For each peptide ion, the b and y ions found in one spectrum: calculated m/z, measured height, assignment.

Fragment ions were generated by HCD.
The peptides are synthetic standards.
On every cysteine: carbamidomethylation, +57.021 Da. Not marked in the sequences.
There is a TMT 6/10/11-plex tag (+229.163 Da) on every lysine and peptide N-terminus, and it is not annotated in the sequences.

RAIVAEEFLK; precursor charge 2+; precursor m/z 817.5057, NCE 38
376.276/1000 [y1], 386.271/393 [b1], 457.308/107 [b2], 489.360/298 [y2], 499.795/119 [b7^2], 570.393/83 [b3], 573.329/48 [b8^2], 636.428/286 [y3],
669.461/107 [b4], 765.471/238 [y4], 869.541/214 [b6], 894.513/107 [y5], 965.551/143 [y6], 998.583/226 [b7], 1064.619/107 [y7], 1145.652/95 [b8],
1177.703/71 [y8], 1248.740/143 [y9], 1258.736/107 [b9]

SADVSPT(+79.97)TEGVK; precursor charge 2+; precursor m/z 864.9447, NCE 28
317.202/90 [b1], 376.276/620 [y1], 388.239/120 [b2], 475.344/100 [y2], 503.266/1000 [b3], 532.366/430 [y3], 602.335/540 [b4], 661.408/170 [y4],
689.367/710 [b5], 762.456/580 [y5], 1040.523/160 [y7], 1226.623/140 [y9]

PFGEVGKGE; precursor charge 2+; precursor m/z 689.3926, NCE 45
148.060/120 [y1], 474.291/280 [b2], 531.313/350 [b3], 562.340/240 [y3], 619.361/810 [y4], 660.355/1000 [b4], 718.430/390 [y5], 759.424/250 [b5],
816.445/120 [b6], 847.472/140 [y6], 904.494/280 [y7], 1051.562/80 [y8]

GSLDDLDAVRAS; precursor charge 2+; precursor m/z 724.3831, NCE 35
106.050/10 [y1], 177.087/40 [y2], 287.192/160 [b1], 333.188/80 [y3], 374.224/160 [b2], 432.257/50 [y4], 487.308/100 [b3], 503.294/1000 [y5],
602.335/450 [b4], 618.321/60 [y6], 636.343/250 [b10^2], 671.862/60 [b11^2], 717.362/730 [b5], 731.405/440 [y7], 830.446/70 [b6], 846.432/200 [y8],
945.473/440 [b7], 961.458/30 [y9], 1016.510/180 [b8], 1074.543/20 [y10], 1115.578/50 [b9], 1161.575/30 [y11]

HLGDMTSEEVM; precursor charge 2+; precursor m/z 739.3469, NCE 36
150.058/347 [y1], 249.127/253 [y2], 367.229/432 [b1], 392.205/463 [b5^2], 442.729/379 [b6^2], 480.313/305 [b2], 486.245/253 [b7^2], 537.335/95 [b3],
550.766/347 [b8^2], 615.287/221 [b9^2], 652.362/1000 [b4], 783.402/558 [b5], 884.450/389 [b6], 971.482/147 [b7], 1100.524/232 [b8], 1229.567/232 [b9]

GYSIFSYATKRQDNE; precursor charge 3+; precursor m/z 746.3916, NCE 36
148.060/28 [y1], 262.103/56 [y2], 287.192/333 [b1], 450.255/333 [b2], 505.189/28 [y4], 509.778/83 [y6^2], 537.287/611 [b3], 560.301/83 [y7^2],
595.820/139 [y8^2], 650.371/1000 [b4], 661.290/139 [y5], 677.352/111 [y9^2], 720.868/111 [y10^2], 788.942/250 [b10^2], 794.402/167 [y11^2], 797.440/417 [b5],
850.944/83 [y12^2], 866.993/56 [b11^2], 884.472/417 [b6], 894.460/167 [y13^2], 975.992/194 [y14^2], 1047.535/111 [b7], 1118.572/56 [b8], 1119.596/83 [y7],
1190.633/83 [y8]

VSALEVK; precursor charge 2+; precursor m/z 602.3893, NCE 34
329.239/1000 [b1], 376.276/580 [y1], 416.271/240 [b2], 475.344/450 [y2], 487.308/300 [b3], 600.392/170 [b4], 604.387/190 [y3], 717.471/130 [y4],
729.434/250 [b5], 788.508/90 [y5], 828.503/120 [b6], 875.540/390 [y6]

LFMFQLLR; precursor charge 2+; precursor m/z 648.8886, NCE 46
175.119/980 [y1], 288.203/100 [y2], 343.254/780 [b1], 401.287/70 [y3], 490.323/930 [b2], 529.346/60 [y4], 621.363/1000 [b3], 676.414/70 [y5],
768.432/360 [b4], 807.455/80 [y6], 896.490/190 [b5], 954.523/120 [y7]

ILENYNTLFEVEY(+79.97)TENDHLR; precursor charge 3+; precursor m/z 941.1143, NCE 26
175.119/214 [y1], 343.254/179 [b1], 425.262/286 [y3], 540.289/250 [y4], 564.229/232 [y8^2], 628.751/482 [y9^2], 654.332/250 [y5], 678.285/714 [y10^2],
699.424/214 [b4], 742.806/339 [y11^2], 783.374/268 [y6], 816.341/714 [y12^2], 862.487/429 [b5], 872.883/214 [y13^2], 884.422/482 [y7], 976.530/500 [b6],
1077.578/696 [b7], 1127.452/464 [y8], 1190.662/910 [b8], 1256.494/1000 [y9], 1267.570/232 [b18^2], 1337.730/196 [b9], 1355.563/500 [y10], 1484.605/321 [y11],
1631.674/393 [y12]

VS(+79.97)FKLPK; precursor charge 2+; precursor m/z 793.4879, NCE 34
329.239/300 [b1], 376.276/180 [y1], 472.339/60 [y4^2], 473.328/1000 [y2], 496.237/30 [b2], 500.785/10 [b4^2], 545.873/190 [y5^2], 557.327/20 [b5^2],
586.413/200 [y3], 629.372/30 [y6^2], 943.670/60 [y4], 1000.563/20 [b4], 1090.739/90 [y5]

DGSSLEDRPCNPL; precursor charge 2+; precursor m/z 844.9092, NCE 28
229.155/340 [y2], 343.198/60 [y3], 345.197/500 [b1], 402.219/90 [b2], 489.251/150 [b3], 545.272/280 [b8^2], 576.283/120 [b4], 600.281/220 [y5],
673.814/110 [b10^2], 689.367/100 [b5], 730.836/810 [b11^2], 756.382/910 [y6], 779.362/210 [b12^2], 818.409/490 [b6], 871.409/470 [y7], 933.436/1000 [b7],
1000.452/80 [y8], 1089.537/160 [b8], 1200.568/80 [y10], 1344.621/400 [y12], 1460.664/90 [b11]